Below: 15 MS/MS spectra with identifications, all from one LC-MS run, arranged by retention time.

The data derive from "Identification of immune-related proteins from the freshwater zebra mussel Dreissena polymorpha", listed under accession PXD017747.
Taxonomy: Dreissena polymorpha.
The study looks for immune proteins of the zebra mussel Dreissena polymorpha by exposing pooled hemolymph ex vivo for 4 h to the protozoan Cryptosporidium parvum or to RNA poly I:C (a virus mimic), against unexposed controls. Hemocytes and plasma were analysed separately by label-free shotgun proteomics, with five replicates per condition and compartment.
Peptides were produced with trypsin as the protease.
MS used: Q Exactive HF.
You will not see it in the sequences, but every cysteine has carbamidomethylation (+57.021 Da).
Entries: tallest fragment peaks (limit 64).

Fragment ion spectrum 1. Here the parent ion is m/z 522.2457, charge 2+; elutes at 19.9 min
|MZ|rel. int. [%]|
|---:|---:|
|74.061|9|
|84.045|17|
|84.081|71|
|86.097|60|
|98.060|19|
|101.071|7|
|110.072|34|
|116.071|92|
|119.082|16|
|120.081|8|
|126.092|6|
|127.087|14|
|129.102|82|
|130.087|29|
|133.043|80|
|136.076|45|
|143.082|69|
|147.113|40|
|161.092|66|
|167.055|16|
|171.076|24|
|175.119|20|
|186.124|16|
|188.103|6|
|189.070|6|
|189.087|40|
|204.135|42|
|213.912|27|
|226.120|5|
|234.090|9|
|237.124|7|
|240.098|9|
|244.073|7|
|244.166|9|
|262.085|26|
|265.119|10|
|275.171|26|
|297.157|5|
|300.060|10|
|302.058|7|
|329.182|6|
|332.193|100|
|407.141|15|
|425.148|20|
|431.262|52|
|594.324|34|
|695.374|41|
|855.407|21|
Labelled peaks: y4 = 332.193; y1-H2O = 129.102; Imm-C(cam) = 133.043; Imm-K-NH3 = 84.081; a2 = 161.092; y5 = 431.262; Imm-Y = 136.076; y2 = 204.135; y7 = 695.374; b2 = 189.087; y1 = 147.113; y6 = 594.324; y1-NH3 = 130.087; internal-TC = 262.085; y3 = 275.171; b2-H2O = 171.076; y8 = 855.407; internal-CTY = 425.148; y2-H2O = 186.124; internal-CTY-H2O = 407.141; internal-TY = 265.119; Imm-T = 74.061; internal-TC-CO = 234.090; internal-TC-H2O = 244.073; internal-TY-CO = 237.124
Suggested sequence: STCTYVGAGK - 99%
Error: +1.4 ppm | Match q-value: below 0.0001

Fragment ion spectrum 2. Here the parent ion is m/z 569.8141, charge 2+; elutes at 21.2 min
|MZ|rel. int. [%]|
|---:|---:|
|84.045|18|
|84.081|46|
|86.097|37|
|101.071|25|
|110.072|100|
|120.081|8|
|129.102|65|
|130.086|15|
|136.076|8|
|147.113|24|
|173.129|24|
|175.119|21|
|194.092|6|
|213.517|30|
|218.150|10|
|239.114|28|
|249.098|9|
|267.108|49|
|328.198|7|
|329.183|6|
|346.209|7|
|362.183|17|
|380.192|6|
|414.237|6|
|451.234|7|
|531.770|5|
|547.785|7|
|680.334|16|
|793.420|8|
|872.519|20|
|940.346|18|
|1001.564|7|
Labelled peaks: Imm-H = 110.072; y1-H2O = 129.102; b2 = 267.108; Imm-K-NH3 = 84.081; Imm-L/I = 86.097; a2 = 239.114; Imm-Q = 101.071; y1 = 147.113; y8 = 872.519; Imm-E-H2O = 84.045; b3-H2O = 362.183; b6 = 680.334; y1-NH3 = 130.086; y2 = 218.150; b2-H2O = 249.098; b7 = 793.420; y3 = 346.209; b4 = 451.234; y3-H2O = 328.198; y9 = 1001.564; internal-LATQ = 414.237; b3 = 380.192; y3-NH3 = 329.183
Suggested sequence: HELATQIQAK - 99%
Error: -0.5 ppm | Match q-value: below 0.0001

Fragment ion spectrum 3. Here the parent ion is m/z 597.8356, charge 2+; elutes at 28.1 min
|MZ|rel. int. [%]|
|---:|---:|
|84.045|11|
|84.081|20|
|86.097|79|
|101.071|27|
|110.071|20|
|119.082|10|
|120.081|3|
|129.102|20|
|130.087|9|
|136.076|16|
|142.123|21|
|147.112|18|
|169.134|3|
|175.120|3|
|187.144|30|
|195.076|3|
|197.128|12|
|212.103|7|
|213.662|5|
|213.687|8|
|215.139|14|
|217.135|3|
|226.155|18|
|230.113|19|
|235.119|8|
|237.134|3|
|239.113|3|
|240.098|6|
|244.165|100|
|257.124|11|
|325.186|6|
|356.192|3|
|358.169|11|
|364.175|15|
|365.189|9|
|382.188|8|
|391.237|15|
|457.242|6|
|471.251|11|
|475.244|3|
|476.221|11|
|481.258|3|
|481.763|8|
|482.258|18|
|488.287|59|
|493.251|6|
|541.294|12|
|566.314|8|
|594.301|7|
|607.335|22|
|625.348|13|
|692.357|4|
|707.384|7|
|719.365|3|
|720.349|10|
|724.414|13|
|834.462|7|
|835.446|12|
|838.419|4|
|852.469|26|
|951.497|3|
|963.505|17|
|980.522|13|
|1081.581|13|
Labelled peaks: y2 = 244.165; Imm-L/I = 86.097; y4 = 488.287; a2 = 187.144; Imm-Q = 101.071; y7 = 852.469; Imm-H = 110.071; y1-H2O = 129.102; Imm-K-NH3 = 84.081; internal-TQ = 230.113; y2-H2O = 226.155; y8-NH3^2+ = 482.258; y1 = 147.112; y8-NH3 = 963.505; y3 = 391.237; b2 = 215.139; y5 = 625.348; y8 = 980.522; y6 = 724.414; y9 = 1081.581; y7-NH3 = 835.446; y9^2+ = 541.294; b2-H2O = 197.128; internal-QQ = 257.124; b4 = 471.251; Imm-Q-NH3 = 84.045; internal-TQQ = 358.169; y1-NH3 = 130.087; internal-HPF = 382.188; internal-HP = 235.119; b6 = 707.384; internal-TQ-H2O = 212.103; b3-H2O = 325.186; internal-QQVH = 493.251; internal-TQQV = 457.242; internal-QQV = 356.192; Imm-F = 120.081; internal-VH = 237.134; internal-VHPF = 481.258; b8 = 951.497
Suggested sequence: ITQQVHPFPK - 99%
Error: +0.8 ppm | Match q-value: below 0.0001

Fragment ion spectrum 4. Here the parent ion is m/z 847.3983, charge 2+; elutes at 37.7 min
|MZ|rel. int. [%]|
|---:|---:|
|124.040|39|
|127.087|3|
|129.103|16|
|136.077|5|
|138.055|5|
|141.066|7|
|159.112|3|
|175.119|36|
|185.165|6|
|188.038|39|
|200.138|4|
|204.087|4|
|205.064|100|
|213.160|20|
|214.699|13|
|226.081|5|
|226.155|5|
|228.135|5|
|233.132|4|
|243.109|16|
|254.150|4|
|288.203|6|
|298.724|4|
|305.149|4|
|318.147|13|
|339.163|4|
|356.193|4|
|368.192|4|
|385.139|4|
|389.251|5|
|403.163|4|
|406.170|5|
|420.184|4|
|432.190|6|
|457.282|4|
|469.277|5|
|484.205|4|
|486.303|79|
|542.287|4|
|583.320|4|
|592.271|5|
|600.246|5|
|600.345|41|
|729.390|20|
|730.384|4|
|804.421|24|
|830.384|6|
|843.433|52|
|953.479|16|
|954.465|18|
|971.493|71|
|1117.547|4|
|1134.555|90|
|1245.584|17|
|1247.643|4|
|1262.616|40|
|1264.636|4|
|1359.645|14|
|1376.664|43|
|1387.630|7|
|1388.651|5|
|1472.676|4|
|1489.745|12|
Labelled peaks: b2 = 205.064; y9 = 1134.555; y4 = 486.303; y8 = 971.493; y7 = 843.433; y11 = 1376.664; y5 = 600.345; y10 = 1262.616; y1 = 175.119; y6 = 729.390; y8-NH3 = 954.465; y10-NH3 = 1245.584; y8-H2O = 953.479; internal-NQ = 243.109; b3 = 318.147; y12 = 1489.745; b2-CH4SO = 141.066; y2 = 288.203; b4 = 432.190; y4-NH3 = 469.277; internal-IN = 228.135; y3 = 389.251; internal-NQY = 406.170; Imm-Y = 136.077; b4-CH4SO = 368.192; internal-INQ = 356.193; b3-CH4SO = 254.150; y5-NH3 = 583.320; internal-IN-CO = 200.138
Suggested sequence: GM[Oxidation]INQYQNENPTLR - 99%
Error: -4.1 ppm | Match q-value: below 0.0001

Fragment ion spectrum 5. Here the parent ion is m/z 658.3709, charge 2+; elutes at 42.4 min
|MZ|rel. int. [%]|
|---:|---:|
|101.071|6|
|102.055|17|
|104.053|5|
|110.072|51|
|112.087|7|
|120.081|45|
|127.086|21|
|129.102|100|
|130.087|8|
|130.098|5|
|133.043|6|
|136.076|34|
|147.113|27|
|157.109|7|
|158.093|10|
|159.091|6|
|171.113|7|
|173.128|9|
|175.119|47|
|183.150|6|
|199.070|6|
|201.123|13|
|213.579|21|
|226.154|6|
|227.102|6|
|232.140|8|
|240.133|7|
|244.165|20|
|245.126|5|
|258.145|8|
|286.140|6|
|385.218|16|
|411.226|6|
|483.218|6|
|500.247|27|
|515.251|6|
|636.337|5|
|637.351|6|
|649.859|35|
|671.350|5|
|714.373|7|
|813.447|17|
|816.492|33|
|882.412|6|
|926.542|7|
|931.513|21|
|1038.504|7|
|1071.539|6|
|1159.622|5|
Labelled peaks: y1 = 175.119; precursor-NH3^2+ = 649.859; y7 = 816.492; b4 = 500.247; y8 = 931.513; b7 = 813.447; b3 = 385.218; y1-NH3 = 158.093; b6 = 714.373; Imm-R-NH3 = 112.087; y1-H2O = 157.109; b8 = 926.542; Imm-Q = 101.071; b4-NH3 = 483.218; y10 = 1159.622; y2-NH3 = 245.126
Suggested sequence: RIDDITVIQSR - 99%
Error: +1.3 ppm | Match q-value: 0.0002

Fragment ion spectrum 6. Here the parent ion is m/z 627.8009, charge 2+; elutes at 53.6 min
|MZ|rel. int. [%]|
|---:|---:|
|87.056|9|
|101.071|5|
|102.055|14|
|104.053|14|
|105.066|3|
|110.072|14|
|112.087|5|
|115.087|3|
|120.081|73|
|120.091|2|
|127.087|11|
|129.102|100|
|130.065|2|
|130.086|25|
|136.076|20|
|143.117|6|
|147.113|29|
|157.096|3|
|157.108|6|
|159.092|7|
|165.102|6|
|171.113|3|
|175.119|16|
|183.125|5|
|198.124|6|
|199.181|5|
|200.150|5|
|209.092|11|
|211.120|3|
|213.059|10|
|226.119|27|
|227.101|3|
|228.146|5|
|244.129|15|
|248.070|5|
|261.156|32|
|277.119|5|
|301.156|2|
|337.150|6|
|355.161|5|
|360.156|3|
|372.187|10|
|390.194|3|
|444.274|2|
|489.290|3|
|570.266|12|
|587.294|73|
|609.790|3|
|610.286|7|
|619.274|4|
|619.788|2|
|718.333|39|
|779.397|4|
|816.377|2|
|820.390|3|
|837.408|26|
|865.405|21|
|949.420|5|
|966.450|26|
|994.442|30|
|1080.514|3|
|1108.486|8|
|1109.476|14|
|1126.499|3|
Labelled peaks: y1-H2O = 129.102; Imm-F = 120.081; b5 = 587.294; b6 = 718.333; y2 = 261.156; b8 = 994.442; y1 = 147.113; a7 = 837.408; a8 = 966.450; y1-NH3 = 130.086; b7 = 865.405; y2-NH3 = 244.129; Imm-E = 102.055; Imm-M = 104.053; b5-NH3 = 570.266; y3-H2O = 372.187; Imm-N = 87.056; b9 = 1108.486; a2 = 200.150; Imm-R-NH3 = 112.087; internal-FE = 277.119; b2 = 228.146; internal-PFD = 360.156; y3 = 390.194; b2-NH3 = 211.120
Suggested sequence: RAPFDMFENK - 99%
Error: +0.8 ppm | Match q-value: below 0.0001

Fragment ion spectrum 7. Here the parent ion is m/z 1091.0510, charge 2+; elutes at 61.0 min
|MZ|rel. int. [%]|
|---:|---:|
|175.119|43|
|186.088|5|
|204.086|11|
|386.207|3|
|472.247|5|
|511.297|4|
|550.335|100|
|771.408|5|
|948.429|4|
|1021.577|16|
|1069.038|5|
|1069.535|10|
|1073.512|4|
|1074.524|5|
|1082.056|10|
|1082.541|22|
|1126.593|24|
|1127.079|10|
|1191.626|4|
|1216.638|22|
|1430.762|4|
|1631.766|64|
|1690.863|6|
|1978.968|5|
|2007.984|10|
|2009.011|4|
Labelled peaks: y4 = 550.335; b15 = 1631.766; y1 = 175.119; precursor-NH3^2+ = 1082.541; y10-NH3 = 1216.638; y8 = 1021.577; precursor-H2O^2+ = 1082.056; y14-NH3 = 1690.863; b2 = 186.088; y17-NH3 = 1978.968; y12-NH3 = 1430.762
Suggested sequence: GQSNSPYTLPDRTVDYIVR - 90%
Error: +0.6 ppm | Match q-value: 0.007

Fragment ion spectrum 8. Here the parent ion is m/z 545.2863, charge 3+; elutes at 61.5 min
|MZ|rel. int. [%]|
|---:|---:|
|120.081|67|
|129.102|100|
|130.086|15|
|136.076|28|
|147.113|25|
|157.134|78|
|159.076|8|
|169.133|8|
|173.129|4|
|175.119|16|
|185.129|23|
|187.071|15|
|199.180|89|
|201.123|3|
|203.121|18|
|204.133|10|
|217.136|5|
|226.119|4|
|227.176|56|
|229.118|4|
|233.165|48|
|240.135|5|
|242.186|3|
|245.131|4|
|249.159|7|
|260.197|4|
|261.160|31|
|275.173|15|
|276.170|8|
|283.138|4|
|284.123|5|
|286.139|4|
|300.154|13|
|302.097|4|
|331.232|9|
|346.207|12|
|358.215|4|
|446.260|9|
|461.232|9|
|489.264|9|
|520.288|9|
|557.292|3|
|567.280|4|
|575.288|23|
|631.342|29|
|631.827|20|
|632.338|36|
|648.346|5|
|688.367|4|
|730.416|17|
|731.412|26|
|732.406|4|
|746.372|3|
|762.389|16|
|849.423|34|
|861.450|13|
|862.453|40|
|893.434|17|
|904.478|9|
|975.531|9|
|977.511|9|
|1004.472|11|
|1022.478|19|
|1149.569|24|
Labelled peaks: y1-H2O = 129.102; a2 = 157.134; Imm-F = 120.081; y11^2+ = 632.338; y1 = 147.113; b2 = 185.129; y9 = 1022.478; y8 = 893.434; y1-NH3 = 130.086; b3 = 300.154; y9-H2O = 1004.472; y4 = 446.260; y3 = 331.232; y2 = 260.197; internal-ADD = 302.097; y10-NH3^2+ = 567.280; y7 = 746.372; y2-H2O = 242.186
Suggested sequence: ALDALKEFNADDAIK - 99%
Error: +0.7 ppm | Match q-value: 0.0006

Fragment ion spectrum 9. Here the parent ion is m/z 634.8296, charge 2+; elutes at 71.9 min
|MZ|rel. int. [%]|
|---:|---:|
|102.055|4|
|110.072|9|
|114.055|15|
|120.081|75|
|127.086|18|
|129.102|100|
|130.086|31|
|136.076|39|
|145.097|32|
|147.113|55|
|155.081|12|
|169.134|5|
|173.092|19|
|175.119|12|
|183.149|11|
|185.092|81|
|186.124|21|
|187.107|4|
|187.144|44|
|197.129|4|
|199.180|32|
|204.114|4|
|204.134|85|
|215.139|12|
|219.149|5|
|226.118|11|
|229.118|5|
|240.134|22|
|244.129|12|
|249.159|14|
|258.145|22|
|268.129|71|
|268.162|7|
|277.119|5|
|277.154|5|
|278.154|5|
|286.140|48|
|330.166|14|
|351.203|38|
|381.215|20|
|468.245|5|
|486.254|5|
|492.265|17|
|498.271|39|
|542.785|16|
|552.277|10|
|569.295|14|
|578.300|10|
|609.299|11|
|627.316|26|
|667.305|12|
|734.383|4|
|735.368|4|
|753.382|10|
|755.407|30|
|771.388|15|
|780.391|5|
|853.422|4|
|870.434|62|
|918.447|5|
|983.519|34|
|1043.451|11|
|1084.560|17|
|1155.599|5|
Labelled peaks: y1-H2O = 129.102; y2 = 204.134; b2 = 185.092; Imm-F = 120.081; b3-H2O = 268.129; y7 = 870.434; y1 = 147.113; b3 = 286.140; internal-TL-CO = 187.144; y4 = 498.271; y3 = 351.203; y8 = 983.519; internal-AT-CO = 145.097; y1-NH3 = 130.086; y6 = 755.407; y5 = 627.316; a3 = 258.145; y2-H2O = 186.124; b4-H2O = 381.215; internal-AT = 173.092; y8^2+ = 492.265; y9 = 1084.560; y9^2+ = 542.785; b7 = 771.388; b1 = 114.055; internal-TLD = 330.166; y10-H2O^2+ = 569.295; internal-TL = 215.139; internal-DK = 244.129; internal-AT-H2O = 155.081; y5-H2O = 609.299; b7-H2O = 753.382; y10^2+ = 578.300; internal-LDKE = 486.254; y10 = 1155.599; internal-LD = 229.118; internal-EF = 277.119; Imm-E = 102.055; y2-NH3 = 187.107; internal-TL-H2O = 197.129
Suggested sequence: [Acetyl]-AATLDKEFFGK - 99%
Error: -0.2 ppm | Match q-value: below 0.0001

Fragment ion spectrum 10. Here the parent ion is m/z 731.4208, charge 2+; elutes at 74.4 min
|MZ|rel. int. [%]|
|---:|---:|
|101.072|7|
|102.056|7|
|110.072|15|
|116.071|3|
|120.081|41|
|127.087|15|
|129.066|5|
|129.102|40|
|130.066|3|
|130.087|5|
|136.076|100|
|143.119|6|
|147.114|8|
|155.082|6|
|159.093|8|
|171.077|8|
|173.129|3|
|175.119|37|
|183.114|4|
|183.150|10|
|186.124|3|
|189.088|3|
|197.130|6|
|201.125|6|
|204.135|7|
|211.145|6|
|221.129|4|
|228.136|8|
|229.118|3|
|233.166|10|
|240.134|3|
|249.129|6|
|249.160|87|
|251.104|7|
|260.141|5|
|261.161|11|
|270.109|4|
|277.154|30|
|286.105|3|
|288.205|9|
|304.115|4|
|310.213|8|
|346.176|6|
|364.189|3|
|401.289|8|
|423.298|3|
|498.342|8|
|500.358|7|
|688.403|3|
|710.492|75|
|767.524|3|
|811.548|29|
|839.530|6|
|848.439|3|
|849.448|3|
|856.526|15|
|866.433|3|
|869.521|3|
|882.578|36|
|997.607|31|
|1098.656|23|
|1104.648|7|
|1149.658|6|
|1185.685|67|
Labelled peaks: Imm-Y = 136.076; a2 = 249.160; y6 = 710.492; y11 = 1185.685; y1 = 175.119; y8 = 882.578; y9 = 997.607; b2 = 277.154; y7 = 811.548; y10 = 1098.656; internal-PI-CO = 183.150; y2 = 288.205; internal-ST-H2O = 171.077; y3 = 401.289; internal-PIV = 310.213; y4 = 500.358; internal-YS = 251.104; b3-H2O = 346.176; internal-PI = 211.145; internal-STD = 304.115; internal-PIVL = 423.298; internal-STD-H2O = 286.105; internal-ST = 189.088; b3 = 364.189
Suggested sequence: LYSTDATPIVLLR - 99%
Error: +2.2 ppm | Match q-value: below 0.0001

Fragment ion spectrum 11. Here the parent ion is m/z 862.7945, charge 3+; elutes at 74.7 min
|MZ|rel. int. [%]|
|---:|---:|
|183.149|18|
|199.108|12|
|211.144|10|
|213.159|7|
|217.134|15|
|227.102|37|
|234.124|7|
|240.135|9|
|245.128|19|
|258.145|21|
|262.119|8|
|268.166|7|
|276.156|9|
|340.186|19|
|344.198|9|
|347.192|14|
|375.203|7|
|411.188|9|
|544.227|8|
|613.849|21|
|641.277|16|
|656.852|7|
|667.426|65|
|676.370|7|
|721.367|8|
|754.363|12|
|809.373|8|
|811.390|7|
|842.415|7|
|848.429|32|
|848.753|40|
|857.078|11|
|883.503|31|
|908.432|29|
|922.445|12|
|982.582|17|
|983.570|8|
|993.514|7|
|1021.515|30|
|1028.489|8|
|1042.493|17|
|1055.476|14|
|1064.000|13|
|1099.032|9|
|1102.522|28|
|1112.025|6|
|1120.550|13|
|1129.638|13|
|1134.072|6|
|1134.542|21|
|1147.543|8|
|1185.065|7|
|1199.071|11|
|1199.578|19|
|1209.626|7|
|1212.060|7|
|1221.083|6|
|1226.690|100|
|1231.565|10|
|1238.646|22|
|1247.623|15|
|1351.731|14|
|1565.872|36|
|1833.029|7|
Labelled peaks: y11 = 1226.690; y6 = 667.426; y14 = 1565.872; y8 = 883.503; b10 = 1021.515; y11^2+ = 613.849; internal-PEI = 340.186; a2 = 183.149; internal-PPSETE = 641.277; b12 = 1247.623; y10 = 1129.638; b9 = 922.445; b7 = 754.363; b2 = 211.144; internal-PPSE = 411.188; internal-PFV = 344.198; internal-PSETE = 544.227; internal-PAV = 268.166; y17 = 1833.029
Suggested sequence: LPPSETEPAVPEIPFVSEPPKGLR - 90%
Error: -4.8 ppm | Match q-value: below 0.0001

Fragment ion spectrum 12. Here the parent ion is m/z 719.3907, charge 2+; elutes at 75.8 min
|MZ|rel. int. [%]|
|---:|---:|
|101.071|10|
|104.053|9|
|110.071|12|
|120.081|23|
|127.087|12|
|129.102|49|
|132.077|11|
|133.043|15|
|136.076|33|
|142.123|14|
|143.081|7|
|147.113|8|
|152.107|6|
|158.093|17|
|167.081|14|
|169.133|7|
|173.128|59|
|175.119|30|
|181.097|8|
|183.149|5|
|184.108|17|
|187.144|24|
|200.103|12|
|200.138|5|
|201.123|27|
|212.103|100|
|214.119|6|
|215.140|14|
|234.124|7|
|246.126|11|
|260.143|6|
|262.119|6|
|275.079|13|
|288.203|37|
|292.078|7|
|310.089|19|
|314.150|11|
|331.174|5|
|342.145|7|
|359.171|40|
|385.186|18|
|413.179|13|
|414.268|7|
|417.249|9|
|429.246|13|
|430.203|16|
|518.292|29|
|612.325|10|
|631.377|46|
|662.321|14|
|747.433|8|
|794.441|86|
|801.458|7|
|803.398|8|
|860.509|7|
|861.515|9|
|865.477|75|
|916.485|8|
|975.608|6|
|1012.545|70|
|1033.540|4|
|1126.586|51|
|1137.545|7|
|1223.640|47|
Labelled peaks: internal-PN = 212.103; y6 = 794.441; y7 = 865.477; y8 = 1012.545; y9 = 1126.586; y10 = 1223.640; y5 = 631.377; internal-PNF = 359.171; y2 = 288.203; Imm-Y = 136.076; y1 = 175.119; y4 = 518.292; a2 = 187.144; Imm-F = 120.081; y1-NH3 = 158.093; internal-PN-CO = 184.108; b2 = 215.140; y10^2+ = 612.325; y3 = 417.249; internal-NF-CO = 234.124; internal-NF = 262.119
Suggested sequence: LTPNFAYITELR - 99%
Error: +0.3 ppm | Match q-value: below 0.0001

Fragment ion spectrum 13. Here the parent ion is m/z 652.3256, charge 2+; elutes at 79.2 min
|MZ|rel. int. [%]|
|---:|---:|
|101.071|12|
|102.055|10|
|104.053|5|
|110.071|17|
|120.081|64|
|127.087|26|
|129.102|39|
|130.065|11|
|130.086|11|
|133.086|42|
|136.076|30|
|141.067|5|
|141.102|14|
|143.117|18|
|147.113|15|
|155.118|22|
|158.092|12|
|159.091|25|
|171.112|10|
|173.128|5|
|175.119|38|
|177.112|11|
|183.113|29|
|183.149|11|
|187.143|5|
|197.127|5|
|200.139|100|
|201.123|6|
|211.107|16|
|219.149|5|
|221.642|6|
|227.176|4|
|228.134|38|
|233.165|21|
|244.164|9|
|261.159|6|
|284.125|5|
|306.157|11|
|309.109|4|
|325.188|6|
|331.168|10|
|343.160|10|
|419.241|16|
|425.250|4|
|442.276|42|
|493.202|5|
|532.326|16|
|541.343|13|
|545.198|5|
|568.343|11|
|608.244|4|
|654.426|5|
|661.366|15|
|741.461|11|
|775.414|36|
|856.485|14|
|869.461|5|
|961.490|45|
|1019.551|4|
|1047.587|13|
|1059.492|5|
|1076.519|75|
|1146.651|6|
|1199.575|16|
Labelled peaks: a2 = 200.139; y8 = 1076.519; y7 = 961.490; y1 = 175.119; b2 = 228.134; y6 = 775.414; Imm-W = 159.091; y4 = 532.326; b2-NH3 = 211.107; y3 = 419.241; y5 = 661.366; y1-NH3 = 158.092; y2 = 306.157; Imm-E = 102.055; b3 = 343.160; y8-NH3 = 1059.492; Imm-M = 104.053; internal-DWNE = 545.198; internal-LL = 227.176
Suggested sequence: NLDWNELLMR - 99%
Error: -1.8 ppm | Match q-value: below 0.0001

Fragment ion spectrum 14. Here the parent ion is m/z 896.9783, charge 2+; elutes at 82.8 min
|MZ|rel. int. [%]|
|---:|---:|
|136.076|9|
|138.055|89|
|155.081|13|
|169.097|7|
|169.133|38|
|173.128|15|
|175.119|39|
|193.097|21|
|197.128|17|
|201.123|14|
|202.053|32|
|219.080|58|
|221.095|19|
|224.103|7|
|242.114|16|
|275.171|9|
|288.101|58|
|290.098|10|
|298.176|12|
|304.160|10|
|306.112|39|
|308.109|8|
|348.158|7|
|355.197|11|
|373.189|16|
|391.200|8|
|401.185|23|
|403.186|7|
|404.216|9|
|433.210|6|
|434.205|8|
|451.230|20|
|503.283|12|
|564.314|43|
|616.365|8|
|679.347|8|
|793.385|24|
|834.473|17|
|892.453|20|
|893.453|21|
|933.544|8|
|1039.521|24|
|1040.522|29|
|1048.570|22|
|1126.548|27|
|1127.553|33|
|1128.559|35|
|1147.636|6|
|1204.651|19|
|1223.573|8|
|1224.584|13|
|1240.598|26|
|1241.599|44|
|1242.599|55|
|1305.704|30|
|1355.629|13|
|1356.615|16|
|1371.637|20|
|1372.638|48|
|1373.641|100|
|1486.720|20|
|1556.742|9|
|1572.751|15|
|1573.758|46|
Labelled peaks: y13 = 1305.704; y10 = 1048.570; a2 = 193.097; y12 = 1204.651; b2 = 221.095; y8 = 834.473; y2-NH3 = 201.123; y5 = 503.283; y4 = 404.216; Imm-Y = 136.076; y3 = 275.171; y9 = 933.544; y6 = 616.365; y11 = 1147.636
Suggested sequence: GYAPVTGVDVFAIVEGAK - 90%
Error: +0.8 ppm | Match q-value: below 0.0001
Probable second peptide in the scan: AM[Oxidation]SIMNSFVNDIFER/2 at m/z 895.41, with y1 = 175.119; b2 = 219.080; y2 = 304.160; b3 = 306.112; y3 = 451.230; y4 = 564.314; y6 = 793.385; y7 = 892.453; y8 = 1039.521; y9 = 1126.548; y10 = 1240.598; y11 = 1371.637

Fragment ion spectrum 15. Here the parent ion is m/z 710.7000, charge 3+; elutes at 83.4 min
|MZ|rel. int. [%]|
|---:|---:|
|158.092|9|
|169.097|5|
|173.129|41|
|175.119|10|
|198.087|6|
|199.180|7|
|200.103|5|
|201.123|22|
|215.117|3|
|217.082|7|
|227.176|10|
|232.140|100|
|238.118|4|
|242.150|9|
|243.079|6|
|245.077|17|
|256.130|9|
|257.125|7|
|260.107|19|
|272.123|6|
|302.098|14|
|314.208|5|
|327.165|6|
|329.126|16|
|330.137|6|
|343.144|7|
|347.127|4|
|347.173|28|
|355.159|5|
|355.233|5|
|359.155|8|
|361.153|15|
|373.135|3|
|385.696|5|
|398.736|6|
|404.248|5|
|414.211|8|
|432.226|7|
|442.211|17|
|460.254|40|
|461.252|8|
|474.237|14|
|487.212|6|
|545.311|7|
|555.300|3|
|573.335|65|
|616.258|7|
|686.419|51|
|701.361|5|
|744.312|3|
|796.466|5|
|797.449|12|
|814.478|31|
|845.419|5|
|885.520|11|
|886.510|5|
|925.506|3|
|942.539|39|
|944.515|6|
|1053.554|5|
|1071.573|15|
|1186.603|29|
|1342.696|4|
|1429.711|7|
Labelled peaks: y2 = 232.140; y5 = 573.335; y6 = 686.419; internal-SL-CO = 173.129; y4 = 460.254; y9 = 942.539; y7 = 814.478; y11 = 1186.603; y3 = 347.173; internal-SL = 201.123; b2 = 260.107; internal-DE = 245.077; b4-H2O = 442.211; b3-H2O = 329.126; internal-CSL = 361.153; y10 = 1071.573; internal-DEG = 302.098; internal-CSLI = 474.237; y7-NH3 = 797.449; y8 = 885.520; y1 = 175.119; internal-LI = 227.176; internal-IQ = 242.150; y1-NH3 = 158.092; internal-SGVD = 359.155; internal-GAQ = 257.125; internal-CSL-H2O = 343.144; y14 = 1429.711; internal-DE-CO = 217.082; internal-LI-CO = 199.180; internal-GVD = 272.123; y3-NH3 = 330.137; y7-H2O^2+ = 398.736; b6 = 701.361; y10-H2O = 1053.554; b8 = 845.419; internal-AQ = 200.103; internal-SLI = 314.208; internal-LIQ = 355.233; y7-H2O = 796.466; y13 = 1342.696; y2-NH3 = 215.117; b5-H2O = 555.300; internal-DEGA = 373.135; y9-NH3 = 925.506
Suggested sequence: VCSLIQSGVDEGAQLLLDGR - 99%
Error: -0.2 ppm | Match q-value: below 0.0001